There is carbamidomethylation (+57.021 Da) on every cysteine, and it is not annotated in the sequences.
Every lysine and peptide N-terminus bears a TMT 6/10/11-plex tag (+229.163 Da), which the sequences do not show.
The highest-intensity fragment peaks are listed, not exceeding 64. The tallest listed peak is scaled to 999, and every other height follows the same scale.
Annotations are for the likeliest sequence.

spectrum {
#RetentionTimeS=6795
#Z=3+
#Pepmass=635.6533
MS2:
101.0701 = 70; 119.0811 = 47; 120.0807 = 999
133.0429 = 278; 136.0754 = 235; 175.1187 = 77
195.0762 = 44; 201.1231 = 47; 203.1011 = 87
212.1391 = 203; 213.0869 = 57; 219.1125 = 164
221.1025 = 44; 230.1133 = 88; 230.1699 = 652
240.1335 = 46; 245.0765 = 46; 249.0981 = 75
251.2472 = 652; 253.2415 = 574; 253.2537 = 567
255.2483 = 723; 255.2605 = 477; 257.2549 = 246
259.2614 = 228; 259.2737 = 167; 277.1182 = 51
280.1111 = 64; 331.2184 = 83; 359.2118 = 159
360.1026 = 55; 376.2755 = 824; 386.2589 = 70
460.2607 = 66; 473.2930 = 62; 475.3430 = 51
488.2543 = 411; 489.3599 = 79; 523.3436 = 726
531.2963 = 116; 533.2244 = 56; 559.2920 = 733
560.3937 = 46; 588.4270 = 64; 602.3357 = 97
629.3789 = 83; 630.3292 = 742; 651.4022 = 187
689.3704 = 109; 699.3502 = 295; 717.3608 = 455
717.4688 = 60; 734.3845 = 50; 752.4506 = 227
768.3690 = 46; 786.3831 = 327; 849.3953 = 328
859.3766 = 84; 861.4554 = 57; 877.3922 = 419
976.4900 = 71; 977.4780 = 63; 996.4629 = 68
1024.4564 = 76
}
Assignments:
- y(1) +K, 376.2755
- y(2) +F, 523.3436
- y(3) +Q, 651.4022
- y(4) +T, 752.4506
- b(1) +E, 359.2118
- b(2) +E, 488.2543
- b(3) +A, 559.2920
- b(4) +A, 630.3292
- b(5) +S, 717.3608
- b(6) +C, 877.3922
- b(7) +F, 1024.4564
- b(5)-18, 699.3502
- b(6)-18, 859.3766
- a(1), 331.2184
- a(2), 460.2607
- a(3), 531.2963
- a(4), 602.3357
- a(5), 689.3704
- a(6), 849.3953
- a(7), 996.4629
- int(TQ), 230.1133
- int(FE), 277.1182
- immonium Q, 101.0701
- immonium F, 120.0807
- immonium C(cam), 133.0429
- whole tag, 230.1699
ID: EEAASCFETQFK
Posterior probability: 99%
Competing matches: none in contention
Elemental formula: C78[13C]8H131N17[15N]2O27S
Calculated monoisotopic mass: 1903.9392 Da
Precursor error: -0.6 ppm
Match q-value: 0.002
Protein match: Uncharacterized protein (AM593_03097, A0A3L5TUH1)
Measured neutral mass: 1903.938 Da
Residues whose order the peaks leave open: none

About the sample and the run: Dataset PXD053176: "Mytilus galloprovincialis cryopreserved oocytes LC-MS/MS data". Material from Mytilus galloprovincialis was analysed. The sample: material: oocytes; multiplexed conditions: seawater control, DMSO 1.5 M, ethylene glycol 1.5 M, each cryoprotectant with flash freezing or monitored slow freezing; fraction: 3. Protease used: trypsin. The mass spectrometer was LTQ Orbitrap Elite.